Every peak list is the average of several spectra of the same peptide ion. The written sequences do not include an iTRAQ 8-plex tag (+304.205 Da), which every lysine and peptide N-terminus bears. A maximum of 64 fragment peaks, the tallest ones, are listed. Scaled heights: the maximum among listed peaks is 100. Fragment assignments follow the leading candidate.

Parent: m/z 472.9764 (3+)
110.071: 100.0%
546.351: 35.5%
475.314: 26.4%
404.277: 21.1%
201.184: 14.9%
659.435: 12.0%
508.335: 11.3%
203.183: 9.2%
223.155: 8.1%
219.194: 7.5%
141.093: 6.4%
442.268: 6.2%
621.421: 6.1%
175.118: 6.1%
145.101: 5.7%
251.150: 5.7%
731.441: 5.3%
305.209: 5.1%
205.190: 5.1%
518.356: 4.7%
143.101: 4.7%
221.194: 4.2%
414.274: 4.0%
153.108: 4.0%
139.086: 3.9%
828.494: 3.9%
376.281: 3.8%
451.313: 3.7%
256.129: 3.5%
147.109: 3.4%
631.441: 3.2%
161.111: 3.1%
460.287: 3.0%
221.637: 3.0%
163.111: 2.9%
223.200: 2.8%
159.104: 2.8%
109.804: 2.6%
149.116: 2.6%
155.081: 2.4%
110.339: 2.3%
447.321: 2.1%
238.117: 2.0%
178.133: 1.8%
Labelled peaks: y1 +K at 451.313; y2 +G at 508.335; y3 +L at 621.421; b1 +V at 404.277; b2 +A at 475.314; b3 +A at 546.351; b4 +L at 659.435; a1 at 376.281; a2 at 447.321; a3 at 518.356; a4 at 631.441; internal LH-CO at 223.155; internal LH at 251.150; Imm-H at 110.071; whole tag at 305.209
Putative peptide: VAALHLGK, 0.99
Modifications: only the fixed ones; Chemical formula: C51[13C]14H113N17[15N]2O15; Calculated mass: 1415.9074 Da; Cleavages seen: 7 of 7; Source protein: Adenosylhomocysteinase 2 (SAHH2, Q9LK36); Species: Arabidopsis thaliana

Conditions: The sample derives from Arabidopsis thaliana. The fragmentation method was HCD.